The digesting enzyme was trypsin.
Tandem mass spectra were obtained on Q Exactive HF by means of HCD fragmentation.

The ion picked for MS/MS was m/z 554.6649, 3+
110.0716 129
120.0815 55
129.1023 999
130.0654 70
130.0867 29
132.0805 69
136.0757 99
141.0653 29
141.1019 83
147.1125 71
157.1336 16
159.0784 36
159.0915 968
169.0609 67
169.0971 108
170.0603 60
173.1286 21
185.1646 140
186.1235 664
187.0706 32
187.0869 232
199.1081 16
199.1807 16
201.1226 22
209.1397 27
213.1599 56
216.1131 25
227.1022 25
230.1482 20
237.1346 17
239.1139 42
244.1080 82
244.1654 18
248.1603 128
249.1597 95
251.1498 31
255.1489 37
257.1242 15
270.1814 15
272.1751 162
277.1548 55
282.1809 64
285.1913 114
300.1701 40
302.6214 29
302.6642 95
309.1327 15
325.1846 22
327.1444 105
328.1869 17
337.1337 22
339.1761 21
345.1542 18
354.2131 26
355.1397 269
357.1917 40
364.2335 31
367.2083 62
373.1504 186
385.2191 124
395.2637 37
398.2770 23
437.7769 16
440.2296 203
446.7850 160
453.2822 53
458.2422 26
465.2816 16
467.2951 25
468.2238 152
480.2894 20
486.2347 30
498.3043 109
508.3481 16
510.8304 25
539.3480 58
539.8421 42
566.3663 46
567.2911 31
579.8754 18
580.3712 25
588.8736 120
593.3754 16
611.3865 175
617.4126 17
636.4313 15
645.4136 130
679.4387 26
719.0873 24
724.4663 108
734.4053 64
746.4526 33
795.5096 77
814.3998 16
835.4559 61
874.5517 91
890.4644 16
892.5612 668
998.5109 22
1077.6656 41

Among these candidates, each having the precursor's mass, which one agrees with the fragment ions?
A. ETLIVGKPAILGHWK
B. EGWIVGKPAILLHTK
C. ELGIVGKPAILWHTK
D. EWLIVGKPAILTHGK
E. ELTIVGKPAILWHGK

Option B: EGWIVGKPAILLHTK. For the b and y ions, the match counts are 1 for A, 17 for B, 3 for C, 1 for D and 1 for E.

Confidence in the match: firm
Peak annotations:
m/z 110.0716: H immonium
m/z 129.1023: y(1)-18
m/z 130.0867: y(1)-17
m/z 141.1019: internal PA-28
m/z 147.1125: y(1)
m/z 159.0784: a(2)
m/z 159.0915: W immonium
m/z 169.0609: b(2)-18
m/z 169.0971: internal PA
m/z 185.1646: internal IV-28
m/z 186.1235: internal GK
m/z 187.0706: b(2)
m/z 213.1599: internal IV
m/z 216.1131: internal GW-28
m/z 230.1482: y(2)-18
m/z 239.1139: internal HT
m/z 244.1080: internal GW
m/z 248.1603: y(2)
m/z 251.1498: internal LH
m/z 270.1814: internal IVG
m/z 272.1751: internal WI-28
m/z 282.1809: internal PAI
m/z 285.1913: internal VGK
m/z 300.1701: internal WI
m/z 345.1542: a(3)
m/z 354.2131: internal GKPA
m/z 355.1397: b(3)-18
m/z 357.1917: internal GWI
m/z 364.2335: internal LLH
m/z 367.2083: y(3)-18
m/z 373.1504: b(3)
m/z 385.2191: y(3)
m/z 395.2637: internal PAIL
m/z 398.2770: internal IVGK
m/z 437.7769: y(8)-18^2+
m/z 446.7850: y(8)^2+
m/z 458.2422: a(4)
m/z 465.2816: internal LLHT
m/z 468.2238: b(4)-18
m/z 480.2894: y(4)-18
m/z 486.2347: b(4)
m/z 498.3043: y(4)
m/z 508.3481: internal PAILL
m/z 510.8304: y(9)^2+
m/z 539.3480: y(10)^2+
m/z 567.2911: b(5)-18
m/z 579.8754: y(11)-18^2+
m/z 580.3712: y(11)-17^2+
m/z 588.8736: y(11)^2+
m/z 593.3754: y(5)-18
m/z 611.3865: y(5)
m/z 645.4136: y(12)^2+
m/z 724.4663: y(6)
m/z 795.5096: y(7)
m/z 874.5517: y(8)-18
m/z 892.5612: y(8)
m/z 1077.6656: y(10)